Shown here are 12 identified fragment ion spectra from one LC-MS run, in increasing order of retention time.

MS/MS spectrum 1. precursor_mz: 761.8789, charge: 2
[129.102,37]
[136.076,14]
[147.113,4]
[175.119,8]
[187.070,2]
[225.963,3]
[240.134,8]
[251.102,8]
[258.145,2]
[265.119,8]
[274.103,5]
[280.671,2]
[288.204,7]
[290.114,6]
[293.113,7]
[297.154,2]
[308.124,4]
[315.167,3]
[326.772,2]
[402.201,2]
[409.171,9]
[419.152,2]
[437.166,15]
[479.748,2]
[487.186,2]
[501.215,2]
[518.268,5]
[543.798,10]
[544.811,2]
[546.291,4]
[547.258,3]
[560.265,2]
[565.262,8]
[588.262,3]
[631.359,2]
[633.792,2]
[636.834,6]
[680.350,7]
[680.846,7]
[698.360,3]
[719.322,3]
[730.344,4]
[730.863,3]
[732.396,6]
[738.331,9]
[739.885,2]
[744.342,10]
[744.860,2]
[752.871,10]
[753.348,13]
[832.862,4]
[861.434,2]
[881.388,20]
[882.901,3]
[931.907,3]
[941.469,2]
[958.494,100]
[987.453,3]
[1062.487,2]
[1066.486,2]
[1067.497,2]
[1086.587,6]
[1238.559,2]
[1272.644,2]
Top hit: YSGEKPETLGANTR [0.99]
Theoretical neutral mass: 1521.7423 Da | Bonds covered: 10 of 13 | Precursor neutral mass: 1521.743 Da
Fragment matches: 175.119 y1, 518.268 y5, 631.359 y6, 732.396 y7, 861.434 y8, 958.494 y9, 479.748 y9++, 1086.587 y10, 543.798 y10++, 1272.644 y12, 636.834 y12++, 680.350 y13++, 251.102 b2, 308.124 b3, 437.166 b4, 565.262 b5, 941.469 y9-NH3, 290.114 b3-H2O, 419.152 b4-H2O, 547.258 b5-H2O, 409.171 a4, 752.871 precursor-H2O++, 187.070 internal-GE, 240.134 internal-EK-H2O, 258.145 internal-EK, 274.103 internal-SGE, 297.154 internal-GEK-H2O, 315.167 internal-GEK, 402.201 internal-SGEK, 136.076 Y immonium, 680.846 y13++ isotope

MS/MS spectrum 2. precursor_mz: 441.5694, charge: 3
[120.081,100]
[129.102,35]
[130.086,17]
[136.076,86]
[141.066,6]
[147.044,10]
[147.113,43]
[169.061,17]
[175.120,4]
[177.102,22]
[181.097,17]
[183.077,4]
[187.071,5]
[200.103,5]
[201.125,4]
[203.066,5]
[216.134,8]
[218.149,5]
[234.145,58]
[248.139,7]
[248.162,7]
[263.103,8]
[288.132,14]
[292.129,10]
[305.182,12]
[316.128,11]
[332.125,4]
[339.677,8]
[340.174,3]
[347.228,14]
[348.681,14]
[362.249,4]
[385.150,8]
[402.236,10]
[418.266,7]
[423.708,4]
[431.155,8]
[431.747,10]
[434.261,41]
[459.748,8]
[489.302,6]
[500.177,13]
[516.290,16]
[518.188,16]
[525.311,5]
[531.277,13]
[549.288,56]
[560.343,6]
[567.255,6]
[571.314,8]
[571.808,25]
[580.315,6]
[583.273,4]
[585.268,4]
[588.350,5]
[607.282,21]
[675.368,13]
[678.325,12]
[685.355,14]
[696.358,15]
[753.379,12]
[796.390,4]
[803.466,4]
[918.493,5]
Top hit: YQLDKDAAISAK [0.99]
Theoretical neutral mass: 1321.6878 Da | Bonds covered: 11 of 11 | Precursor neutral mass: 1321.686 Da
Fragment matches: 147.113 y1, 218.149 y2, 305.182 y3, 418.266 y4, 489.302 y5, 560.343 y6, 675.368 y7, 803.466 y8, 402.236 y8++, 918.493 y9, 459.748 y9++, 516.290 y10++, 580.315 y11++, 292.129 b2, 129.102 y1-H2O, 130.086 y1-NH3, 201.125 y2-NH3, 571.314 y11-H2O++, 571.808 y11-NH3++, 136.076 Y immonium
Likely co-fragmented peptide: EGFDSISK, 2+, precursor 441.71. Ions: 187.071 b2, 234.145 y2, 347.228 y3, 434.261 y4, 549.288 y5, 696.358 y6, 753.379 y7

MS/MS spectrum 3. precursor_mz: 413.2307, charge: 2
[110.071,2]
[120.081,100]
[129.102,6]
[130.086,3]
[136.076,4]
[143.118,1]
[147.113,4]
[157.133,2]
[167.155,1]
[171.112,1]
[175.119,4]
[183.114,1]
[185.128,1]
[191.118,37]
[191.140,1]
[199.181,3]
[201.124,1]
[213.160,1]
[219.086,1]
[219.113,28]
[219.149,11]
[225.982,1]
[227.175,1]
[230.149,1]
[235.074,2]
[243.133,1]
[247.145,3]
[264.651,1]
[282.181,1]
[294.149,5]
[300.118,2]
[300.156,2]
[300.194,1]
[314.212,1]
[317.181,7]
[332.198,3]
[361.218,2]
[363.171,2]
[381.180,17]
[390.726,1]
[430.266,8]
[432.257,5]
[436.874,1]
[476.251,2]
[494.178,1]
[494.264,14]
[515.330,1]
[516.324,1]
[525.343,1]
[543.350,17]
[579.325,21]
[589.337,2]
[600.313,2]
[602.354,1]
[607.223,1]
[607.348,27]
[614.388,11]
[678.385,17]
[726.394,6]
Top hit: FALLSM[Oxidation]K [0.99]
Theoretical neutral mass: 824.4466 Da | Bonds covered: 6 of 6 | Precursor neutral mass: 824.447 Da
Fragment matches: 147.113 y1, 294.149 y2, 381.180 y3, 494.264 y4, 607.348 y5, 678.385 y6, 219.113 b2, 332.198 b3, 129.102 y1-H2O, 130.086 y1-NH3, 230.149 y2-CH4SO, 317.181 y3-CH4SO, 363.171 y3-H2O, 430.266 y4-CH4SO, 476.251 y4-H2O, 543.350 y5-CH4SO, 589.337 y5-H2O, 614.388 y6-CH4SO, 191.118 a2, 157.133 internal-AL-CO, 183.114 internal-LS-H2O, 185.128 internal-AL, 199.181 internal-LL-CO, 201.124 internal-LS, 227.175 internal-LL, 235.074 internal-SM[Oxidation], 120.081 F immonium

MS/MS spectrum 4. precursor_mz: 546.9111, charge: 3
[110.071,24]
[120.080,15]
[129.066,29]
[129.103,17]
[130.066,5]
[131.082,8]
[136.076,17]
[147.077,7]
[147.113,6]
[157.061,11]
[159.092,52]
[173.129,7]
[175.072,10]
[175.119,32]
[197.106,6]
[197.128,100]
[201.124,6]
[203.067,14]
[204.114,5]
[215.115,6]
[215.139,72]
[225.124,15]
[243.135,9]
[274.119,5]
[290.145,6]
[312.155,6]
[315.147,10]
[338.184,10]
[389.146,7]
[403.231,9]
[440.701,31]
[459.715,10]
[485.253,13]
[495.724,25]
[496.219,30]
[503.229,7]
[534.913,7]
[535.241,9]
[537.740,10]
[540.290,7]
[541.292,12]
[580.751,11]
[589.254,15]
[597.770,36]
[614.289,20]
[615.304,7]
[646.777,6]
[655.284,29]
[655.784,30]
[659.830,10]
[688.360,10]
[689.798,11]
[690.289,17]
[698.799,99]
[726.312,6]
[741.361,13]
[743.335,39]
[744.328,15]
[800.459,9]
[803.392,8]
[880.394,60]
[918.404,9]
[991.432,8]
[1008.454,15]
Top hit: EISDWQHEEFYR [0.99]
Theoretical neutral mass: 1637.7110 Da | Bonds covered: 10 of 11 | Precursor neutral mass: 1637.711 Da
Fragment matches: 175.119 y1, 338.184 y2, 485.253 y3, 614.289 y4, 743.335 y5, 880.394 y6, 440.701 y6++, 1008.454 y7, 597.770 y8++, 655.284 y9++, 698.799 y10++, 243.135 b2, 726.312 y5-NH3, 991.432 y7-NH3, 495.724 y7-H2O++, 496.219 y7-NH3++, 589.254 y8-NH3++, 646.777 y9-NH3++, 689.798 y10-H2O++, 690.289 y10-NH3++, 225.124 b2-H2O, 312.155 b3-H2O, 215.139 a2, 173.129 internal-IS-CO, 175.072 internal-SD-CO, 201.124 internal-IS, 203.067 internal-SD, 315.147 internal-WQ, 389.146 internal-SDW, 110.071 H immonium, 120.080 F immonium, 136.076 Y immonium, 159.092 W immonium, 655.784 y9++ isotope

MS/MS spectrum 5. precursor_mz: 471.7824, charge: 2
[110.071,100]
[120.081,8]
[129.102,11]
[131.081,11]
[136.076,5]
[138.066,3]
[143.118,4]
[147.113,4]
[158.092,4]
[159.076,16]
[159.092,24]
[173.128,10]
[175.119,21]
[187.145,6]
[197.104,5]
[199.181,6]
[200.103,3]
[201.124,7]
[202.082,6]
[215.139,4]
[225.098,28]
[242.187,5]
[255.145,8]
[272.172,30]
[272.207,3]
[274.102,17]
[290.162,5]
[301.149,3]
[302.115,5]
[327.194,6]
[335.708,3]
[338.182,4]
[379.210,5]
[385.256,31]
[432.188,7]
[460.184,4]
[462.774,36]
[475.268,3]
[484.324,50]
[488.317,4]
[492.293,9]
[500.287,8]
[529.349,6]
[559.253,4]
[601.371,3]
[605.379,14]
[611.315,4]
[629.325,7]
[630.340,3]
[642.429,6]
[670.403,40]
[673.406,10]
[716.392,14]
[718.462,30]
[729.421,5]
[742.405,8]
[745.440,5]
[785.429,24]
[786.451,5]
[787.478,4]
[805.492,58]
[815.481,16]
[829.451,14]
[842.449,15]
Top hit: HSLILGFR [0.90]
Theoretical neutral mass: 941.5447 Da | Bonds covered: 6 of 7 | Precursor neutral mass: 941.550 Da
Fragment matches: 175.119 y1, 379.210 y3, 492.293 y4, 605.379 y5, 718.462 y6, 805.492 y7, 225.098 b2, 338.182 b3, 158.092 y1-NH3, 475.268 y4-NH3, 787.478 y7-H2O, 197.104 a2, 462.774 precursor-H2O++, 110.071 H immonium, 120.081 F immonium
Likely co-fragmented peptide: TGDWVIPR, 2+, precursor 472.25. Ions: 159.076 b2, 272.172 y2, 274.102 b3, 385.256 y3, 460.184 b4, 484.324 y4, 559.253 b5, 670.403 y5, 785.429 y6, 842.449 y7

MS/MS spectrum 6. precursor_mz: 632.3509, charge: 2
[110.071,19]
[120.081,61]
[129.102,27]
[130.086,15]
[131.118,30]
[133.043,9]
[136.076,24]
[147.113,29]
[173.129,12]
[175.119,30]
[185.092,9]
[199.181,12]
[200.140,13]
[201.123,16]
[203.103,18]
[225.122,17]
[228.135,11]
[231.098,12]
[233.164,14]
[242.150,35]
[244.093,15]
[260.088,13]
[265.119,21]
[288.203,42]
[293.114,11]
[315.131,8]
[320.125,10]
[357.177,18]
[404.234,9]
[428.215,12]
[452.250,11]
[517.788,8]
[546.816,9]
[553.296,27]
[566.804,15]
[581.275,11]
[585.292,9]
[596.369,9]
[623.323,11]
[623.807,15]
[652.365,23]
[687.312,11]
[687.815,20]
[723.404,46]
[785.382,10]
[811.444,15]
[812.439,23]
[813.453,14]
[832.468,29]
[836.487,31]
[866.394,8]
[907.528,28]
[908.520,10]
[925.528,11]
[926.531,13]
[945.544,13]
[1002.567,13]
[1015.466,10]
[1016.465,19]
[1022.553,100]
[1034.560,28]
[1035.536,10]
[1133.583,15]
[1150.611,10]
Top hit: IQDALAVTGTFK [0.99]
Theoretical neutral mass: 1262.6871 Da | Bonds covered: 9 of 11 | Precursor neutral mass: 1262.687 Da
Fragment matches: 147.113 y1, 452.250 y4, 553.296 y5, 652.365 y6, 723.404 y7, 836.487 y8, 907.528 y9, 1022.553 y10, 1150.611 y11, 242.150 b2, 357.177 b3, 428.215 b4, 129.102 y1-H2O, 130.086 y1-NH3, 1133.583 y11-NH3, 566.804 y11-H2O++, 225.122 b2-NH3, 173.129 internal-VT-CO, 201.123 internal-VT, 244.093 internal-QD, 315.131 internal-QDA, 120.081 F immonium

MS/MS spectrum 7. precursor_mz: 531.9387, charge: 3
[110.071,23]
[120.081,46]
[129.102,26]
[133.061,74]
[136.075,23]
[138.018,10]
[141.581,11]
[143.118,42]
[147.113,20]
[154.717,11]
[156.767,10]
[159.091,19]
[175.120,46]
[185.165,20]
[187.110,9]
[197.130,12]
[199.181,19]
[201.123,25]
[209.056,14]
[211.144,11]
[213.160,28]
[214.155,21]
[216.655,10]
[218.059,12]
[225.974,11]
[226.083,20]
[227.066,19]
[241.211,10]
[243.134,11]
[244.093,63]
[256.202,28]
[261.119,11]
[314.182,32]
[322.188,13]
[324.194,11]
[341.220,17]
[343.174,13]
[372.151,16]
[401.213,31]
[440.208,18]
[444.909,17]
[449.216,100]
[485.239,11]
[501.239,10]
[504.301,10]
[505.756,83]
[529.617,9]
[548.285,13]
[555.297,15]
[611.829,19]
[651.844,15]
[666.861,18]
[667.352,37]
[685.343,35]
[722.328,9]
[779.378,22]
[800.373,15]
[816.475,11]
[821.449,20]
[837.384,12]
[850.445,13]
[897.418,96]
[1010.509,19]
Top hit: DQQLVLPDHFPER [0.99]
Theoretical neutral mass: 1592.7947 Da | Bonds covered: 10 of 12 | Precursor neutral mass: 1592.794 Da
Fragment matches: 175.120 y1, 401.213 y3, 548.285 y4, 685.343 y5, 343.174 y5++, 800.373 y6, 897.418 y7, 449.216 y7++, 1010.509 y8, 505.756 y8++, 555.297 y9++, 611.829 y10++, 244.093 b2, 372.151 b3, 485.239 b4, 440.208 y7-H2O++, 666.861 y11-H2O++, 667.352 y11-NH3++, 226.083 b2-H2O, 227.066 b2-NH3, 185.165 internal-LV-CO, 211.144 internal-LP, 213.160 internal-LV, 341.220 internal-QLV, 110.071 H immonium, 120.081 F immonium

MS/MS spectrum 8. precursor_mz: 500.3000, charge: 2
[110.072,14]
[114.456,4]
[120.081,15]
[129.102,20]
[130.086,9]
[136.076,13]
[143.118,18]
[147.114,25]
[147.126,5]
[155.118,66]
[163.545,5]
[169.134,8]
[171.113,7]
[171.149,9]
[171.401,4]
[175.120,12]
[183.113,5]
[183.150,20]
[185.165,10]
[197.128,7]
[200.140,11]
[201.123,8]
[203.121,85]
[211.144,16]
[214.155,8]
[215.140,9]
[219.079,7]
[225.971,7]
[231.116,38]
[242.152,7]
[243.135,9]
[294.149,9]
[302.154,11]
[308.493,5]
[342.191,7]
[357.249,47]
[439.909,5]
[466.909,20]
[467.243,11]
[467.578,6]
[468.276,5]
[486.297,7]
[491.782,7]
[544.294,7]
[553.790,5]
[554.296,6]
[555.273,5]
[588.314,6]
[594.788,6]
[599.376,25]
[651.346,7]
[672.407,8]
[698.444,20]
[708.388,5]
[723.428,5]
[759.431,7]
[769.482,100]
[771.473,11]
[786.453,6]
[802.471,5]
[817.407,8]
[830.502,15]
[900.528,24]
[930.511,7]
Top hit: VMAVLEPLK [0.99]
Theoretical neutral mass: 998.5834 Da | Bonds covered: 7 of 8 | Precursor neutral mass: 998.585 Da
Fragment matches: 147.114 y1, 357.249 y3, 486.297 y4, 599.376 y5, 698.444 y6, 769.482 y7, 900.528 y8, 231.116 b2, 302.154 b3, 129.102 y1-H2O, 130.086 y1-NH3, 468.276 y4-H2O, 203.121 a2, 491.782 precursor-NH3++, 143.118 internal-AV-CO, 171.113 internal-AV, 183.150 internal-PL-CO, 211.144 internal-PL, 215.140 internal-LE-CO, 243.135 internal-LE

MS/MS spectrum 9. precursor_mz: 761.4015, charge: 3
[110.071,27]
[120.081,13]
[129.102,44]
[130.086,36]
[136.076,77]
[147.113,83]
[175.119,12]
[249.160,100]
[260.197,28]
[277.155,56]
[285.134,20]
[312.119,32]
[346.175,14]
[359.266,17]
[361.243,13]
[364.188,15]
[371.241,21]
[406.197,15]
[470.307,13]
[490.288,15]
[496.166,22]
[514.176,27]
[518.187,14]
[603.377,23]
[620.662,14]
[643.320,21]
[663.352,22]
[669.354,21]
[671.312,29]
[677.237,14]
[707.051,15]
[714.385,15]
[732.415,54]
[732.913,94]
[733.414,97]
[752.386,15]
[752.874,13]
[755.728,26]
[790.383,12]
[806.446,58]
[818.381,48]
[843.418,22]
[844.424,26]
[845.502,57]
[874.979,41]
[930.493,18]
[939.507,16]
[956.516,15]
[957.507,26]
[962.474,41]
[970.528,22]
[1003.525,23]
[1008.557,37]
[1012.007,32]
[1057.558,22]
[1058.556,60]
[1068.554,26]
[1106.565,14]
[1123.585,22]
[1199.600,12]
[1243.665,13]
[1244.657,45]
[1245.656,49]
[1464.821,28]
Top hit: YLEQHFPGLNIENRPDVLK [0.99]
Theoretical neutral mass: 2281.1855 Da | Bonds covered: 10 of 18 | Precursor neutral mass: 2281.183 Da
Fragment matches: 147.113 y1, 260.197 y2, 359.266 y3, 970.528 y8, 1464.821 y13, 732.913 y13++, 806.446 y14++, 874.979 y15++, 1003.525 y17++, 669.354 y17+++, 707.051 y18+++, 277.155 b2, 406.197 b3, 671.312 b5, 818.381 b6, 962.474 b16++, 1012.007 b17++, 1068.554 b18++, 129.102 y1-H2O, 130.086 y1-NH3, 930.493 y16-NH3++, 249.160 a2, 643.320 a5, 790.383 a6, 755.728 precursor-NH3+++, 285.134 internal-HF, 110.071 H immonium, 120.081 F immonium, 136.076 Y immonium, 733.414 y13++ isotope
Likely co-fragmented peptide: IYSVTLEEDVPVR, 2+, precursor 760.40. Ions: 175.119 y1, 364.188 b3, 371.241 y3, 470.307 y4, 843.418 y7, 1057.558 y9

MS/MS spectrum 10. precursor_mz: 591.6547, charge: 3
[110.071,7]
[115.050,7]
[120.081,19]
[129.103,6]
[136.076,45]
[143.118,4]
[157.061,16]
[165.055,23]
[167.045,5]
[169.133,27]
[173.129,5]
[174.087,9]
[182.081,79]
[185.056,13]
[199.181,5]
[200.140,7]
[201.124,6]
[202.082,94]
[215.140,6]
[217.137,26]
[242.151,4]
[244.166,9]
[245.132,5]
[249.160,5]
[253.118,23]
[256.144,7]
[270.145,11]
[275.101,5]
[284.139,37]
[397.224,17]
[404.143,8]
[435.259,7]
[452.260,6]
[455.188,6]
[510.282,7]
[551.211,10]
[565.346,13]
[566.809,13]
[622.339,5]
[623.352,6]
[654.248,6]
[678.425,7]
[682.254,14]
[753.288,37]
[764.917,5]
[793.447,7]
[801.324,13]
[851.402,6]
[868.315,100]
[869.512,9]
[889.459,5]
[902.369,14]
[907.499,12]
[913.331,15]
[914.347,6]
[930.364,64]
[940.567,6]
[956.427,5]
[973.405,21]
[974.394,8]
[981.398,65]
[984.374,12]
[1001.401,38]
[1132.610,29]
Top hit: LMPWIPQNDLLAHPK [0.90]
Theoretical neutral mass: 1771.9443 Da | Bonds covered: 8 of 14 | Precursor neutral mass: 1771.942 Da
Fragment matches: 244.166 y2, 452.260 y4, 565.346 y5, 678.425 y6, 907.499 y8, 1132.610 y10, 566.809 y10++, 623.352 y11++, 764.917 y13++, 510.282 y13+++, 245.132 b2, 129.103 y1-H2O, 217.137 a2, 110.071 H immonium

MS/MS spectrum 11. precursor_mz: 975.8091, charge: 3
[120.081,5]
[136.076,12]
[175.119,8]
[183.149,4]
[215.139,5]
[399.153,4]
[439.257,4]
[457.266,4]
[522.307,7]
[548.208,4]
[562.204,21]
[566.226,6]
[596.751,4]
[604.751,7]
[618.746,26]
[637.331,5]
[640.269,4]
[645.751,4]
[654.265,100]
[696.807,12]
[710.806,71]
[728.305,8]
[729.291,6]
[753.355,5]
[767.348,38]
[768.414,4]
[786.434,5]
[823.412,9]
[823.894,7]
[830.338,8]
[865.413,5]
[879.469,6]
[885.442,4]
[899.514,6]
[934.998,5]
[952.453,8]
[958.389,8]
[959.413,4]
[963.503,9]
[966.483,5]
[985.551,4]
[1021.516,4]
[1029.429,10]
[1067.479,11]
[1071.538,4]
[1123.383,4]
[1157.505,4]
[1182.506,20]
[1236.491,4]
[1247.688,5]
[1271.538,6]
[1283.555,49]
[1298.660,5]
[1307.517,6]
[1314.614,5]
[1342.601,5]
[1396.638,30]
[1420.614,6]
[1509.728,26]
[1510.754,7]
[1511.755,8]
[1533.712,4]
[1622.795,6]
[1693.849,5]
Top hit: ITLEVTELIQSQDLANQAQTYM[Oxidation]EDR [0.90]
Theoretical neutral mass: 2924.4073 Da | Bonds covered: 12 of 24 | Precursor neutral mass: 2924.405 Da
Fragment matches: 175.119 y1, 566.226 y4, 729.291 y5, 830.338 y6, 958.389 y7, 1029.429 y8, 1157.505 y9, 1271.538 y10, 215.139 b2, 457.266 b4, 786.434 b7, 899.514 b8, 548.208 y4-H2O, 439.257 b4-H2O, 768.414 b7-H2O, 136.076 Y immonium

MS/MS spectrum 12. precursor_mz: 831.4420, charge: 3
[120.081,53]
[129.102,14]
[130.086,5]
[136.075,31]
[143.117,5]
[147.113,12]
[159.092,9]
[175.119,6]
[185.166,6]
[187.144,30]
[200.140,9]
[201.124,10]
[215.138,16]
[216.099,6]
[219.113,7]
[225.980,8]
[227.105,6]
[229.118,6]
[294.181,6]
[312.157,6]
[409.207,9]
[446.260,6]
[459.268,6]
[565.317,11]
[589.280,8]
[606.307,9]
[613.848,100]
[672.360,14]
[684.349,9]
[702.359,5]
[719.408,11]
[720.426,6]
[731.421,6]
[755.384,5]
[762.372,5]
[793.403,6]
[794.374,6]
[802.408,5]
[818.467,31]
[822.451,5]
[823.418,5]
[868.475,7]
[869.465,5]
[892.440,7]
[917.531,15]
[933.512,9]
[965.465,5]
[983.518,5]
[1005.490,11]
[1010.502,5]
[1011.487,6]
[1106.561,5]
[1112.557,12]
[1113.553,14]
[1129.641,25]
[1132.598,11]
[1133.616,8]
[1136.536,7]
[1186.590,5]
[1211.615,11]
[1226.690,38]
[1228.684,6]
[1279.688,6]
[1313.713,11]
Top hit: TISTADIISNYSPPVDVFLNLGR [0.90]
Theoretical neutral mass: 2491.2959 Da | Bonds covered: 10 of 22 | Precursor neutral mass: 2491.304 Da
Fragment matches: 175.119 y1, 459.268 y4, 719.408 y6, 933.512 y8, 1129.641 y10, 565.317 y10++, 1226.690 y11, 613.848 y11++, 1313.713 y12, 215.138 b2, 589.280 b6, 702.359 b7, 684.349 b7-H2O, 187.144 a2, 201.124 internal-IS, 229.118 internal-DI, 294.181 internal-PPV, 312.157 internal-PVD, 409.207 internal-PPVD, 120.081 F immonium, 136.075 Y immonium

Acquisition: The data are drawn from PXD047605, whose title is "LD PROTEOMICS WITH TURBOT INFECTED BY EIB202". The sample is from Scophthalmus maximus. Sample details: material: liver lipid droplets; time: 48 hours post-injection; treatment: PBS injection (control). Digestion protease: trypsin. The instrument in this experiment was Q Exactive HF; ions were fragmented by HCD.